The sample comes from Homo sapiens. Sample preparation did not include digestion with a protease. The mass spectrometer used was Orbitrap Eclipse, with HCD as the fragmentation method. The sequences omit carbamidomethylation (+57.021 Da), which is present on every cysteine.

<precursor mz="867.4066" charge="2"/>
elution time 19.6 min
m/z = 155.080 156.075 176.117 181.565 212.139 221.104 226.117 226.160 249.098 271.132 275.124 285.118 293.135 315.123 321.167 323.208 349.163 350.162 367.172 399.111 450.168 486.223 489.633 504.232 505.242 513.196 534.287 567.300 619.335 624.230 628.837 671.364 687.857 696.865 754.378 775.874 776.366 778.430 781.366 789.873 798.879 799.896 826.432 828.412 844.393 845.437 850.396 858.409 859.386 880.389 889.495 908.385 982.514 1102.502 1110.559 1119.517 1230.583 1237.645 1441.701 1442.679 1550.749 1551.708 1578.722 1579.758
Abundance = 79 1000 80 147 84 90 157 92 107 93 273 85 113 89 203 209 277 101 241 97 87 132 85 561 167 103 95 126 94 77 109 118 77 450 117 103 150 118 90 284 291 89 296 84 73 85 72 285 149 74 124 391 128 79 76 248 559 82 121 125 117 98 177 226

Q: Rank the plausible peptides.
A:
  (-17.03)-QDDGPQQRPPKPGGHH | 0.99

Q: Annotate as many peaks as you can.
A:
- y1, 156.075
- y2, 293.135
- y3, 350.162
- y5, 504.232
- y8, 826.432
- y9, 982.514
- y13++, 696.865
- y14++, 754.378
- b4, 399.111
- b6, 624.230
- b8, 908.385
- b10, 1102.502
- b11, 1230.583
- b14, 1441.701
- b15, 1578.722
- b15++, 789.873
- y2-H2O, 275.124
- b15-NH3++, 781.366
- a8, 880.389
- a15, 1550.749
- prec-H2O++, 858.409
- internal-GP, 155.080
- internal-PQ, 226.117
- internal-PPK, 323.208
- internal-PGGH, 349.163

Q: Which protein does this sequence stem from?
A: Proline-rich protein 4 (PRR4, Q16378), residues 65 to 80.

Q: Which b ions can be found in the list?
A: b4, b6, b8, b10, b11, b14 and b15.

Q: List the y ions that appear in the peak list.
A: y1, y2, y3, y5, y8, y9, y13 and y14.

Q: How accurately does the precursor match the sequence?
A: The calculated value is m/z 867.4088, and the resulting error is -2.5 ppm.